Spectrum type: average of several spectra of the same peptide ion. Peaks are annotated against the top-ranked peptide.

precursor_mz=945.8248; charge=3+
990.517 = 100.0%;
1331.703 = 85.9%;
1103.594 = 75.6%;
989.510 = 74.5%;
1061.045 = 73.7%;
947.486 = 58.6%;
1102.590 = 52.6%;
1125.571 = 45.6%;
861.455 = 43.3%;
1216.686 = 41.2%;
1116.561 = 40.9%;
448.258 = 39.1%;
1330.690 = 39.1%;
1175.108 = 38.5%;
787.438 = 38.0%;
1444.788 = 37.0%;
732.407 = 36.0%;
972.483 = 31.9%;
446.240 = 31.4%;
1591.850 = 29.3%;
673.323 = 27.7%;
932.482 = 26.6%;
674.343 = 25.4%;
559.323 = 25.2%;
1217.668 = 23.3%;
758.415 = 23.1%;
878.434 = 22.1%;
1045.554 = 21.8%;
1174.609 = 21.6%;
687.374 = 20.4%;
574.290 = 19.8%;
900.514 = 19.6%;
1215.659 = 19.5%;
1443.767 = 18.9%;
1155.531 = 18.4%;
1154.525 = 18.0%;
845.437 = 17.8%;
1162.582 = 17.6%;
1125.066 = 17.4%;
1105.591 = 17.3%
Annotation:
y6	673.32
y10	1155.53
b5	574.29
b6 +I	687.37
Matches: {"IIM[Oxidation]AEIPSLLGNVTVIN[Deamidated]GYFPQGESR": "40%", "IIM[Oxidation]AEIPSLLGN[Deamidated]VTVINGYFPQGESR": "20%"}
The peaks do not settle the modification site.

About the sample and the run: Taxon: Escherichia coli. Fragmentation mode: HCD.